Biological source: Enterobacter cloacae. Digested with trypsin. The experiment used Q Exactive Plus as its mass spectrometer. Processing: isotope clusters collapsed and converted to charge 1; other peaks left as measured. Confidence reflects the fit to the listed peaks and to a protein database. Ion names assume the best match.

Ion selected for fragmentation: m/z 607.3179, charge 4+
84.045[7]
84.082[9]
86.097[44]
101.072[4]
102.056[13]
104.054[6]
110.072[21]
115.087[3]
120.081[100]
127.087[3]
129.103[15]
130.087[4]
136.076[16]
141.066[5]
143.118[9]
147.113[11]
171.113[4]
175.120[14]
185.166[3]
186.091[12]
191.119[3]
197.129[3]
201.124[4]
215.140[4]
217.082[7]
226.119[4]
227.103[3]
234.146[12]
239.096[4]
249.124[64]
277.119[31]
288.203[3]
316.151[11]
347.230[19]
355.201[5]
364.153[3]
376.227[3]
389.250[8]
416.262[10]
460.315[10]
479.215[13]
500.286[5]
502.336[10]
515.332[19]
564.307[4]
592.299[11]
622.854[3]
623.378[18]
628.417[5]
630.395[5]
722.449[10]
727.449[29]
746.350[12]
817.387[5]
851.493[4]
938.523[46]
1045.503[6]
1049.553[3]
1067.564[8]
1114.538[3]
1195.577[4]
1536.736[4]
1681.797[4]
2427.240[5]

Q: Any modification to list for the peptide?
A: No, none.

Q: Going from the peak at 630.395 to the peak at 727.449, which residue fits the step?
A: Observed difference: 97.054. Matching residue: proline (P). Residue mass: 97.053.

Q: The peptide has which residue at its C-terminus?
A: R, that is, arginine.

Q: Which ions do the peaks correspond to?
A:
84.045: imm. E-H2O
84.082: imm. K-NH3
86.097: imm. L/I
101.072: imm. Q
102.056: imm. E
104.054: imm. M
110.072: imm. H
136.076: imm. Y
175.120: y1
288.203: y2
355.201: int PEK
389.250: y3
500.286: b4
502.336: y4
622.854: y10(2+)
630.395: y5
727.449: y6
746.350: b6
817.387: b7
1045.503: b9
1536.736: b13
1681.797: b14-H2O

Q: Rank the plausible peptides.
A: RETLMDAVEHPEKYPQLTIR
ID confidence: high, 99%

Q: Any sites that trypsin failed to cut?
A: 2 (after R1 and K13).